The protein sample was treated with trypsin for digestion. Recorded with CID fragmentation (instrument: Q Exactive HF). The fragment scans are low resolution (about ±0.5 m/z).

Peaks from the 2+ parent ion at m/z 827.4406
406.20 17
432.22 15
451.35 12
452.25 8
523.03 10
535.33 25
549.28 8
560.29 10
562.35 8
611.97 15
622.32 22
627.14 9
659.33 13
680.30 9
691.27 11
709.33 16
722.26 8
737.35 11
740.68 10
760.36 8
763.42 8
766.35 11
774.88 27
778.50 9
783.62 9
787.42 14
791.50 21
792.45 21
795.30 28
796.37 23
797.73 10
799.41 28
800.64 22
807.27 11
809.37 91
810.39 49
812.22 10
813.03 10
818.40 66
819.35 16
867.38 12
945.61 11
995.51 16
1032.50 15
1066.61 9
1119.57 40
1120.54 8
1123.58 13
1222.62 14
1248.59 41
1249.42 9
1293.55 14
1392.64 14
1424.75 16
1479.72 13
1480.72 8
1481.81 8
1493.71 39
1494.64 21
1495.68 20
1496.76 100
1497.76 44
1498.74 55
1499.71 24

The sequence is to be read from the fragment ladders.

Precursor (2+) at m/z 827.4406: neutral mass 1652.867 Da.

Reading the y ions from the C-terminus, with water plus a proton (19.018) as the start:
y? 432.22: +413.20 = an unassigned stretch
y? 659.33: +227.11 = tentatively A + R, or L/I + N, or Q + V, order unknown
y? 787.42: +128.09 = Q
y? 945.61: +158.19 = tentatively A + S, or G + T, order unknown
y? 1032.50: +86.89 = S
y? 1119.57: +87.07 = S
y? 1248.59: +129.02 = E
Whole peptide (MH+) minus the last y ion: 405.28 = T with the terminal +304.21

We read the b series from the N-terminus, starting from a proton (1.007):
b1 406.20: +405.19 = T with the terminal +304.21
b2 535.33: +129.13 = E
b3 622.32: +86.99 = S
b4 709.33: +87.01 = S
b5 796.37: +87.04 = S
b6 867.38: +71.01 = A
b7 995.51: +128.13 = Q
b8 1123.58: +128.07 = Q
b9 1222.62: +99.04 = V
b10 1293.55: +70.93 = A
b11 1392.64: +99.09 = V
b12 1479.72: +87.08 = S
MH+ minus water minus the last b ion: 156.14 = R

The match is (tmtpro)-TESSSAQQVAVSR (calculated mass 1652.865 Da).

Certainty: near certain
Peak identities:
- b1, 406.20
- y4, 432.22
- b2, 535.33
- y11^2+, 560.29
- b3, 622.32
- y6, 659.33
- b4-H2O, 691.27
- b4, 709.33
- y7, 787.42
- b5, 796.37
- precursor-H2O^2+, 818.40
- b6, 867.38
- y9, 945.61
- b7, 995.51
- y10, 1032.50
- y11, 1119.57
- y11 M+1, 1120.54
- b8, 1123.58
- b9, 1222.62
- y12, 1248.59
- y12 M+1, 1249.42
- b10, 1293.55
- b11, 1392.64
- b12, 1479.72
- b12 M+1, 1480.72